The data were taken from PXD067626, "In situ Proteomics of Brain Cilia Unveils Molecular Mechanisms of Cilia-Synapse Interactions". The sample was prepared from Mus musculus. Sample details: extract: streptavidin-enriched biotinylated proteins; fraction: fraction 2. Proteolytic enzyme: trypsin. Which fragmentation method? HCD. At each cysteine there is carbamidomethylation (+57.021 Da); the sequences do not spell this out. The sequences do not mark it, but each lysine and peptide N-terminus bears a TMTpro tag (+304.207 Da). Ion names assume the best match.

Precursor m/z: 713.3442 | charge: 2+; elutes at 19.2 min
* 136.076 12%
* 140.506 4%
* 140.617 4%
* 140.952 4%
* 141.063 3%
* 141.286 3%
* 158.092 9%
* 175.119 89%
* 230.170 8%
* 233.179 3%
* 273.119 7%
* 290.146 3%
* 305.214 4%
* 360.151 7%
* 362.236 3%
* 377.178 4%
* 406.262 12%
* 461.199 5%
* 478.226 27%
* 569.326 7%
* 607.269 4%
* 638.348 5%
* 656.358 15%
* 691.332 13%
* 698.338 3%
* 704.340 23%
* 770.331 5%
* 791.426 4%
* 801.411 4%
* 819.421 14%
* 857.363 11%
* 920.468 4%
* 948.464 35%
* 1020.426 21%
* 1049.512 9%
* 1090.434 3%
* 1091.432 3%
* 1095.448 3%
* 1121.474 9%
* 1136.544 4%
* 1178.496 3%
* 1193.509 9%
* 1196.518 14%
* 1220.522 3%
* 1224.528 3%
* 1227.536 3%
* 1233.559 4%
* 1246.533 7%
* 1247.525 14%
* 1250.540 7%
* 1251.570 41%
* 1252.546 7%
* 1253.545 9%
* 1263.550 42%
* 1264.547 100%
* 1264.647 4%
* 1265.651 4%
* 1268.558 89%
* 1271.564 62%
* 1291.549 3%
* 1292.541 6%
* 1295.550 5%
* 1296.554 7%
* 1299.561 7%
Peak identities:
175.119,y1
290.146,y2
377.178,y3
478.226,y4
607.269,y5
770.331,y6
857.363,y7
1020.426,y8
406.262,b1
569.326,b2
656.358,b3
819.421,b4
948.464,b5
1049.512,b6
1136.544,b7
1251.570,b8
158.092,y1-NH3
273.119,y2-NH3
360.151,y3-NH3
461.199,y4-NH3
638.348,b3-H2O
801.411,b4-H2O
1233.559,b8-H2O
791.426,a4
920.468,a5
704.340,p-H2O++
136.076,imm. Y
305.214,cleaved tag
Best hit: TYSYETSDR
Probability: 0.99
Elemental formula: C55[13C]7H93N13[15N]2O23; Backbone bonds with an ion: 8 of 8; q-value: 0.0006; Precursor neutral mass: 1424.674 Da; Termini: one end was not made by the enzyme